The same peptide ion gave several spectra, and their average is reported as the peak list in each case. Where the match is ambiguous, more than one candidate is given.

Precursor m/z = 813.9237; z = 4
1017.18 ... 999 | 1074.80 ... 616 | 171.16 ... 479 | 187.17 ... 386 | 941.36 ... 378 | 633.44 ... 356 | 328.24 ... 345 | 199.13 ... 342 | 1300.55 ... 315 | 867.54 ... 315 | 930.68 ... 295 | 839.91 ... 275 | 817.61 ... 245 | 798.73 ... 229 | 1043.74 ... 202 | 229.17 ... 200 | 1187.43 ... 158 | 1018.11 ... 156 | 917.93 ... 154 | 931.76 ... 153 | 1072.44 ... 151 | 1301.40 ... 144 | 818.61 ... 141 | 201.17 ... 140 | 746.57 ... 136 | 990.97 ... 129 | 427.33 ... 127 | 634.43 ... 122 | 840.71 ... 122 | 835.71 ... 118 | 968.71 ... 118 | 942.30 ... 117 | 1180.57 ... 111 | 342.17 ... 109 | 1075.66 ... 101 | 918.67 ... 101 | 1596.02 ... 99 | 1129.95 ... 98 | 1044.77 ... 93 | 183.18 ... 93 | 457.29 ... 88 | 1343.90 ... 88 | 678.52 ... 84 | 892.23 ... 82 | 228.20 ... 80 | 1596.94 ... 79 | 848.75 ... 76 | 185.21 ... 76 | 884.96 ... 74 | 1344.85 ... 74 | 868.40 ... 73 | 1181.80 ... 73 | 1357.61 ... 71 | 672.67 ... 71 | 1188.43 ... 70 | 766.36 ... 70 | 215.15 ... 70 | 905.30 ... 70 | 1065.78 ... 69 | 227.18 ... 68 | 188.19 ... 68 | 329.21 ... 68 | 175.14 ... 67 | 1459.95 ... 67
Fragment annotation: 175.14: y1, 633.44: y5, 746.57: y6, 817.61: y7, 930.68: y8, 1043.74: y9, 1343.90: y11, 672.67: y11(2+), 1596.02: y13, 798.73: y13(2+), 941.36: y15(2+), 990.97: y16(2+), 1072.44: y17(2+), 1129.95: y18(2+), 1187.43: y19(2+), 1300.55: y21(2+), 867.54: y21(3+), 1357.61: y22(2+), 905.30: y22(3+), 199.13: b2, 328.24: b3, 427.33: b4, 171.16: a2, 634.43: y5 iso1, 818.61: y7 iso1, 931.76: y8 iso1, 1044.77: y9 iso1, 1344.85: y11 iso1, 1596.94: y13 iso1
First choice: VVEVINPEDDYVWVHDYHLLALPTFLR, 99%
Mods: none
Chemical formula: C154H226N36O42
Intensity explained: 51%
Order taken from the database: P7-E8, W13-V14, H15-D16, Y17-H18, P23-L26

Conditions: The material is from Zea mays. The technique used to fragment the peptides was HCD. Expect fragment mass errors of up to 0.5 m/z.